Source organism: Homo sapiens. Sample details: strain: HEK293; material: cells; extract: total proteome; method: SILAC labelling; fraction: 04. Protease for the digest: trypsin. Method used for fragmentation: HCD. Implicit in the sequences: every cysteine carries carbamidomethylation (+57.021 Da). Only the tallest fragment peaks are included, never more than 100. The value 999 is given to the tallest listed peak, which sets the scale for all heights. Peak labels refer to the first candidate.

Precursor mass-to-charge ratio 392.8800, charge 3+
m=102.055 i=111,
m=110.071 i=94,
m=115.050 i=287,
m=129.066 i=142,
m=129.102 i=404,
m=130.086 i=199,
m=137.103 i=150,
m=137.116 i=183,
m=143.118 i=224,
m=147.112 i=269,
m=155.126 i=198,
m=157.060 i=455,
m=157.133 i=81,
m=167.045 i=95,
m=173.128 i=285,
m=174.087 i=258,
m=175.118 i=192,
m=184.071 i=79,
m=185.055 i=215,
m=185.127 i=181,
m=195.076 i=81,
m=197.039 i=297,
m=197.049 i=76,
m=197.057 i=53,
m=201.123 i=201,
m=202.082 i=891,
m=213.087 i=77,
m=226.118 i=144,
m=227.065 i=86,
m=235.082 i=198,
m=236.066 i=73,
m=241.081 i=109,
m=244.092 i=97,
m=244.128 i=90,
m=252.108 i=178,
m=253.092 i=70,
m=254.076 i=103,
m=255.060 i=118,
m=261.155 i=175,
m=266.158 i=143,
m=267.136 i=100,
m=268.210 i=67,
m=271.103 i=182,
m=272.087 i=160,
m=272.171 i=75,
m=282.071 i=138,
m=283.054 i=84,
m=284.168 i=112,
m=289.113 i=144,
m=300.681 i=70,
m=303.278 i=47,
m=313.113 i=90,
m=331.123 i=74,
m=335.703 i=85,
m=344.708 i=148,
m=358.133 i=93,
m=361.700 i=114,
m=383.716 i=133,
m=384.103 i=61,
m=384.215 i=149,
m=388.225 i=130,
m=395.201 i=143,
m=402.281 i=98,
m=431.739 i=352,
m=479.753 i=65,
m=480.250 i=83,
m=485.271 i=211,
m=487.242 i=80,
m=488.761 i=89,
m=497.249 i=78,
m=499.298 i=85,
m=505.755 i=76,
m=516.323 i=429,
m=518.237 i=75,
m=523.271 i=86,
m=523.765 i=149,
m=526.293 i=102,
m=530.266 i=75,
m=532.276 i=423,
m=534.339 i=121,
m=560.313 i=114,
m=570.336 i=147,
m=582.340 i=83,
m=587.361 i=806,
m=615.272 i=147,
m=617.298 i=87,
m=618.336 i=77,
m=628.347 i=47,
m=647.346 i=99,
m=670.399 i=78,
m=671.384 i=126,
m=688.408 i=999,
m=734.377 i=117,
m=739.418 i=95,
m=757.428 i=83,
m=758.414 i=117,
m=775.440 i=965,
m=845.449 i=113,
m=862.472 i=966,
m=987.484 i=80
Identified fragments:
y1 +K: 147.112
y3 +RV: 402.281
y4 +N: 516.323
y5 +A: 587.361
y6 +T: 688.408
y6^2+: 344.708
y7 +S: 775.440
y7^2+: 388.225
y8 +S: 862.472
y8^2+: 431.739
y9^2+ +N: 488.761
y10^2+ +S: 532.276
b2 +IS: 201.123
y1-18: 129.102
y1-17: 130.086
y4-17: 499.298
y5-17: 570.336
y6-18: 670.399
y6-17: 671.384
y6-18^2+: 335.703
y7-18: 757.428
y7-17: 758.414
y8-17: 845.449
y9-18^2+: 479.753
y9-17^2+: 480.250
y10-18^2+: 523.271
y10-17^2+: 523.765
a2: 173.128
int(SN-28): 174.087
int(SN-18): 184.071
int(SN): 202.082
int(SNS-18): 271.103
int(SNS): 289.113
Likeliest peptide: ISNSSTANRVK (99%)
Modified residues: none | Elemental formula: C47H85N17O18 | Monoisotopic mass: 1175.6258 Da | Precursor error: -6.5 ppm | Share of listed intensity explained: 54% | From protein: General transcription factor 3C polypeptide 1 (GTF3C1, Q12789) | Position in protein: 714-724 | Neutral mass: 1175.618 Da